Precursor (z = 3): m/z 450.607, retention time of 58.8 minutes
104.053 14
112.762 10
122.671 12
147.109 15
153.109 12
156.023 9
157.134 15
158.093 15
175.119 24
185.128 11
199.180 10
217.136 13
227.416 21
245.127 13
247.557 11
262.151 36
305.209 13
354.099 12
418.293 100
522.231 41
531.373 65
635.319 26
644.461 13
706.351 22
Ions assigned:
  175.119 y1
  262.151 y2
  522.231 y4
  635.319 y5
  706.351 y6
  418.293 b1
  531.373 b2
  644.461 b3
  158.093 y1-NH3
  245.127 y2-NH3
  157.134 int(LA-CO)
  185.128 int(LA)
  104.053 imm(M)
  305.209 cleaved tag
Peptide candidates:
#1 [iTRAQ8plex]-LLLAIMESR - 0.50
#2 [iTRAQ8plex]-LLLALMESR - 0.50
Measured neutral mass: 1348.799 Da

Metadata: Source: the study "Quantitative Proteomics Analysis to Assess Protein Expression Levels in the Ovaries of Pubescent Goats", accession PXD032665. Biological source: Capra hircus. Sample details: strain: Anhui white goat; material: ovary; itraq mix: prepubertal and pubertal ovaries. The proteins had been digested by trypsin. What were the spectra measured on? Q Exactive HF.